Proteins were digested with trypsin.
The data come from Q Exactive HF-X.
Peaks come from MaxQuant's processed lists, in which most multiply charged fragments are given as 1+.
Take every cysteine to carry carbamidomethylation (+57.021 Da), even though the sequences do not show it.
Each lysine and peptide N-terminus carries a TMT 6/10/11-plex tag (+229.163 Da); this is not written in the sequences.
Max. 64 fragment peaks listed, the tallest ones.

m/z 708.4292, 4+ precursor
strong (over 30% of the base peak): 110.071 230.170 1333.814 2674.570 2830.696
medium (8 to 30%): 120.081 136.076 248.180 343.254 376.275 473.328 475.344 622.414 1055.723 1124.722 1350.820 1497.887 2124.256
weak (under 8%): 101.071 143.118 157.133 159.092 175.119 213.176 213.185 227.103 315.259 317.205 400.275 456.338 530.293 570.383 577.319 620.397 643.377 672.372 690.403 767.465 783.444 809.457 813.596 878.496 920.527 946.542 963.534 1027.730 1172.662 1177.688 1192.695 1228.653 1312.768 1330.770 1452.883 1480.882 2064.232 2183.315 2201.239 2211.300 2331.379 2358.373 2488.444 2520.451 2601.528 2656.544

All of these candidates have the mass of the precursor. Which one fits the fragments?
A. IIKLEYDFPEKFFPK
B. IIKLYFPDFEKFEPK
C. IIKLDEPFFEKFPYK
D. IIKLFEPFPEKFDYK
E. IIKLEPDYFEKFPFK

A, that is, IIKLEYDFPEKFFPK. Matched b and y ion counts: 17 for A, 7 for B, 5 for C, 5 for D and 11 for E.

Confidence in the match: 99%
Annotation:
ion	m/z
imm(F)	120.081
imm(Y)	136.076
cleaved tag	230.170
a1	315.259
b1	343.254
y1	376.275
b2	456.338
y2	473.328
y3	620.397
y4	767.465
b3	813.596
internal-PEKFF	878.496
a5	1027.730
b5	1055.723
y5	1124.722
b7	1333.814
y7	1350.820
a8	1452.883
b8	1480.882
y8	1497.887
b11	2064.232
a12	2183.315
b12	2211.300
b13	2358.373
y14	2488.444
precursor	2830.696